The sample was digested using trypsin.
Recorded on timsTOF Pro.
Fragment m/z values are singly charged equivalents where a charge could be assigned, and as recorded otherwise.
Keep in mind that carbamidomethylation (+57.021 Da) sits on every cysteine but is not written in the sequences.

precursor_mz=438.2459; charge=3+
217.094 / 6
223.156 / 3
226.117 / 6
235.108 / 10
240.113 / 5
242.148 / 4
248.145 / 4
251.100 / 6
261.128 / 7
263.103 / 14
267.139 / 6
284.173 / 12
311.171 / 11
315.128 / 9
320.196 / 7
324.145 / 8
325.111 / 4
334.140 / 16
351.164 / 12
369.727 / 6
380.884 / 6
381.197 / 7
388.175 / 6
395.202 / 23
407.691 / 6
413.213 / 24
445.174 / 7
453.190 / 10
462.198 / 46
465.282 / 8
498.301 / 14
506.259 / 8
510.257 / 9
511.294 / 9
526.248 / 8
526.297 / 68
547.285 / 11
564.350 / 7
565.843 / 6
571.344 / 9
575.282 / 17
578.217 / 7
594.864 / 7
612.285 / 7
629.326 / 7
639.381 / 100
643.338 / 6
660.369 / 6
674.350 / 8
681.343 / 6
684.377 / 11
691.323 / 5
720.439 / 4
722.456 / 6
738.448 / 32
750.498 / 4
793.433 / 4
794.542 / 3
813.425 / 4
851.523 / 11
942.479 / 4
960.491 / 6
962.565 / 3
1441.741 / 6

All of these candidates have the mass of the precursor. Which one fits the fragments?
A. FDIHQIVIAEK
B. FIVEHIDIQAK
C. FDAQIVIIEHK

Answer: C, FDAQIVIIEHK. In terms of matched b and y ions, the counts are 1 for A, 0 for B and 13 for C.

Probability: 0.99
Fragment annotation: y5 = 639.381, y4 = 526.297, b4 = 462.198, y6 = 738.448, y3 = 413.213, y3-H2O = 395.202, b5 = 575.282, b3 = 334.140, b2 = 263.103, y2 = 284.173, a5 = 547.285, y7 = 851.523, a2 = 235.108, int. DAQ = 315.128, b6 = 674.350, b4-NH3 = 445.174, y5++ = 320.196, y6++ = 369.727, int. QI = 242.148, y6-H2O = 720.439, y8-NH3 = 962.565